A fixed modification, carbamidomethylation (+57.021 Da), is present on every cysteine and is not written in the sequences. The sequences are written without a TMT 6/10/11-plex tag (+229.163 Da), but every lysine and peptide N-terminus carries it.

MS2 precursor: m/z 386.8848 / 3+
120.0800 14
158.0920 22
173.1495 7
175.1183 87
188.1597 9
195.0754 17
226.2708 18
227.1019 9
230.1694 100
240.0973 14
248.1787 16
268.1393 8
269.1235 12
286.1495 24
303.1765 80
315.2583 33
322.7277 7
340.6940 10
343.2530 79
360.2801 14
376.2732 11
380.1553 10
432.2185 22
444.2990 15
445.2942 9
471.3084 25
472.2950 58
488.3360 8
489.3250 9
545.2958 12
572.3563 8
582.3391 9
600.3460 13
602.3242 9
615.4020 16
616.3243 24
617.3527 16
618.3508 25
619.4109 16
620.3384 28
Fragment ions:
175.1183	y(1) +R
303.1765	y(2) +Q
432.2185	y(3) +E
343.2530	b(1) +L
471.3084	b(2) +Q
158.0920	y(1)-NH3
286.1495	y(2)-NH3
582.3391	b(3)-NH3
315.2583	a(1)
230.1694	intact tag
Call: LQQQEQR
Confidence: 0.95
Formula: C45[13C]4H84N15[15N]O16 | Intensity explained: 52% | Backbone bonds with an ion: 5 of 6 | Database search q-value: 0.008 | Taxon: Homo sapiens | Residues whose order the peaks leave open: none

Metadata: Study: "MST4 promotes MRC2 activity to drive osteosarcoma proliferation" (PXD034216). Taxon: Homo sapiens. The sample: strain: SaOS-2; material: osteosarcoma cells; tmt mix: MST4 overexpression and empty vector control, three replicates each. The digestion used trypsin. The instrument in this experiment was Orbitrap Fusion; ions were fragmented by HCD.